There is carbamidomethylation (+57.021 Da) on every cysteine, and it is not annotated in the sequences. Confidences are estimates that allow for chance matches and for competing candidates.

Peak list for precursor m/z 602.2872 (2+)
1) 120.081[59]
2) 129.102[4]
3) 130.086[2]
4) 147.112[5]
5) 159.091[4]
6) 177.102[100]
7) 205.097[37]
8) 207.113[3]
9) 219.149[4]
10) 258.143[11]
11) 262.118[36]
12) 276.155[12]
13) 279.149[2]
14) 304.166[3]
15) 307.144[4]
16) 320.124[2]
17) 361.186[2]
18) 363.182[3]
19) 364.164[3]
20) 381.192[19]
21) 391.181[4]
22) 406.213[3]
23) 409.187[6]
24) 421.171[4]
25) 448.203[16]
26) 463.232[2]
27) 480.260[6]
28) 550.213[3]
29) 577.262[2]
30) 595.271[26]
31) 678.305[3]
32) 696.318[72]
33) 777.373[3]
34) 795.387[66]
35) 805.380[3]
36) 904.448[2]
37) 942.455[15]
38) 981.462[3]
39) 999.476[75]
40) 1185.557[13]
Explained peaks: y1 = 147.11; y2 = 276.16; y3 = 391.18; y4 = 448.20; y5 = 595.27; y6 = 696.32; y7 = 795.39; y8 = 942.46; y9 = 999.48; b2 = 205.10; b3 = 262.12; b4 = 409.19; y1-H2O = 129.10; y1-NH3 = 130.09; y2-H2O = 258.14; y5-H2O = 577.26; y6-H2O = 678.31; y7-H2O = 777.37; y9-H2O = 981.46; a2 = 177.10; a4 = 381.19; internal-GFV = 304.17; internal-FGD = 320.12; internal-TFGD = 421.17; immonium F = 120.08
Plausible peptides: {"GFGFVTFGDEK": "99%"}
PTMs: none
Monoisotopic mass: 1202.5608 Da
Precursor mass error: -0.8 ppm
Source protein: Glycine-rich RNA-binding protein-like (LOC104249507, Q40425)
Position in protein: 48-58
Stretches of unproven order: G1-F2

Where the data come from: This one is from Nicotiana benthamiana. Sample conditions: material: leaf nuclear fractions and isolated Cajal bodies; extract: fluorescence-activated sorted nuclei and particles, crosslink reversed; method: label-free, Orbitrap Exploris 480, top20 HCD; pooled peak list. Proteins were digested with trypsin. Fragment peaks have been charge-reduced to 1+ wherever their charge could be determined.